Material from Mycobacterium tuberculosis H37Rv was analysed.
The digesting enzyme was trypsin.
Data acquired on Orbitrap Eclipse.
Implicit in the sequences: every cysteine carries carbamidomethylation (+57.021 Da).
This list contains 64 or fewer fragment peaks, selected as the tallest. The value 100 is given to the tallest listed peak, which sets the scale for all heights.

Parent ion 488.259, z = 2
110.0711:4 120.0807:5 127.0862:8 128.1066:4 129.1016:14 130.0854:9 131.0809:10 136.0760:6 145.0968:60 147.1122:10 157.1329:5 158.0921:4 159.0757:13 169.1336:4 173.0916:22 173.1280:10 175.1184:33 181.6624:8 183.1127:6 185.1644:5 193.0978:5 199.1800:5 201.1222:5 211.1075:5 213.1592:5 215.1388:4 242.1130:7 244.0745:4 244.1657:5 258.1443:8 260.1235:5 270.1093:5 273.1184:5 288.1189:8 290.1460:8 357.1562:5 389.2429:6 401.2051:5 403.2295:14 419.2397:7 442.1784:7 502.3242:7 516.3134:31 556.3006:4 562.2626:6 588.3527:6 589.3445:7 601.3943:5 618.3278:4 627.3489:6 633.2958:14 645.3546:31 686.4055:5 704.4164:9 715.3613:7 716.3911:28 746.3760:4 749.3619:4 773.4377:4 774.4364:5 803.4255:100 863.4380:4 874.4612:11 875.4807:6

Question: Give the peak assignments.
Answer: 175.1184 (y1+ +R), 290.1460 (y2+ +D), 403.2295 (y3+ +L), 516.3134 (y4+ +L), 645.3546 (y5+ +E), 716.3911 (y6+ +A), 803.4255 (y7+ +S), 874.4612 (y8+ +A), 173.0916 (b2+ +TA), 260.1235 (b3+ +S), 158.0921 (y1-NH3+), 273.1184 (y2-NH3+), 627.3489 (y5-H2O+), 242.1130 (b3-H2O+), 145.0968 (a2+), 131.0809 (internal AS-CO), 159.0757 (internal AS), 270.1093 (internal SAE-H2O), 288.1189 (internal SAE), 401.2051 (internal SAEL)

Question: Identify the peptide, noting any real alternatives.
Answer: TASAELLDR (prob. 0.99)

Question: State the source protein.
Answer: (5R,7aS)-5-hydroxy-7a-methyl-1-oxo-2,3,5,6,7,7a-hexahydro-1H-indene-carboxyl-CoA reductase (ipdF, I6YCF0), residues 211 to 219.

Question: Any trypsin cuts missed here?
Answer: Zero missed sites.

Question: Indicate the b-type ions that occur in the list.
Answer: b2 and b3.